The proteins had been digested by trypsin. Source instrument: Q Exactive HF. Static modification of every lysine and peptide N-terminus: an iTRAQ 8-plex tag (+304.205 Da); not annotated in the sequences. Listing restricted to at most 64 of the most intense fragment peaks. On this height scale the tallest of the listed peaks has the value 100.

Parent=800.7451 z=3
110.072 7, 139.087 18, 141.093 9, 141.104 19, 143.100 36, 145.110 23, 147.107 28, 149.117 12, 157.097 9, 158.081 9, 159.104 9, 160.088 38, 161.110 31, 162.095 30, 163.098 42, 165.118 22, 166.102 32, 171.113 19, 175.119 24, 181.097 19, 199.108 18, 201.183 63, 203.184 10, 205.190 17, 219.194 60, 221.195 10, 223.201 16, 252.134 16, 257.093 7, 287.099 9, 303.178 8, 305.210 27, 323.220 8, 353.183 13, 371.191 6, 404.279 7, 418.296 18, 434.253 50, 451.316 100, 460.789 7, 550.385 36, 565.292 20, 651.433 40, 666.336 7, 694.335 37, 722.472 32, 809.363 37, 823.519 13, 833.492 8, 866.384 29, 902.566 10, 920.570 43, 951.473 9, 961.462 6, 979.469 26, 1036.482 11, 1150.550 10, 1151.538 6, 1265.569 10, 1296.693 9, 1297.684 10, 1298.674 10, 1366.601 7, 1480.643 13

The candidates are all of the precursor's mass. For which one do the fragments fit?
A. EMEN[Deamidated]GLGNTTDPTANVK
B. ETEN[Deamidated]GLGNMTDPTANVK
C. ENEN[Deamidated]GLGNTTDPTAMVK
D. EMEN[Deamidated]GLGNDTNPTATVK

D, that is, EMEN[Deamidated]GLGNDTNPTATVK.

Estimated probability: 99%
Ion assignments:
451.316  y1
434.253  b1
920.570  y6
651.433  y3
809.363  b4
694.335  b3
550.385  y2
722.472  y4
866.384  b5
305.210  tag ion
979.469  b6
565.292  b2
171.113  int GL
181.097  int PT-18
199.108  int PT
823.519  y5
1480.643  b11
1036.482  b7
1265.569  b9
902.566  y6-18
287.099  int GND
951.473  a6
460.789  y6^2
666.336  a3
1366.601  b10
961.462  b6-18
371.191  int PTAT